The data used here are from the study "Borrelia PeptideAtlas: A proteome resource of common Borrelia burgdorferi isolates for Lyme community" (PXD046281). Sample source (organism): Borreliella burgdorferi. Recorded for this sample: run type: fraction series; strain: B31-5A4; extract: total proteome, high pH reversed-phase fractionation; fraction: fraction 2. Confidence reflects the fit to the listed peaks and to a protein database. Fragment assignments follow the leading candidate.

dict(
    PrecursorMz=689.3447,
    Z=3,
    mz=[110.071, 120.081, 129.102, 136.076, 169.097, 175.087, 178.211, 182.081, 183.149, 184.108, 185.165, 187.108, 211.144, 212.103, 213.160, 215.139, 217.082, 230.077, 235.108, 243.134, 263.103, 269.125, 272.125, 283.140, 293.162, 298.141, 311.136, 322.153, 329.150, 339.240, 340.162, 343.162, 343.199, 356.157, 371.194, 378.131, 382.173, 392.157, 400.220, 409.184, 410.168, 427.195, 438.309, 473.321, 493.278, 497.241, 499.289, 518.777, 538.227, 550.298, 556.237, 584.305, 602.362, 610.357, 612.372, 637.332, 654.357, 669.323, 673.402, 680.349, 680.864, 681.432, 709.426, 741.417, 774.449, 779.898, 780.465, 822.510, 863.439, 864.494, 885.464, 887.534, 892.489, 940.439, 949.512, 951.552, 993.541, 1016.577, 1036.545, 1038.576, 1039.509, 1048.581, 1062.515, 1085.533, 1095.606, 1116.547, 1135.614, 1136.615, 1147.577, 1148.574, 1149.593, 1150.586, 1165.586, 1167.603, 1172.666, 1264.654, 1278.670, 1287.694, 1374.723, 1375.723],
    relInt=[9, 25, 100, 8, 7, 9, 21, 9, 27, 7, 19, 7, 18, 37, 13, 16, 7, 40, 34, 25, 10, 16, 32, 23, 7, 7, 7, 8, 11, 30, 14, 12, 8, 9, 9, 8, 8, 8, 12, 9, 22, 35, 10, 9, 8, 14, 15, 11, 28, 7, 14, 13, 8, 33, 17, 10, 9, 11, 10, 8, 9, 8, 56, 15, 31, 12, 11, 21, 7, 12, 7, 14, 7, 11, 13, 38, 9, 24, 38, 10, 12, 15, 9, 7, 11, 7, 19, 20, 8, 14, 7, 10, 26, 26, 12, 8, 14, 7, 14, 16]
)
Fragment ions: no ion series assigned
Best match: no peptide assigned
Observed mass: 2065.012 Da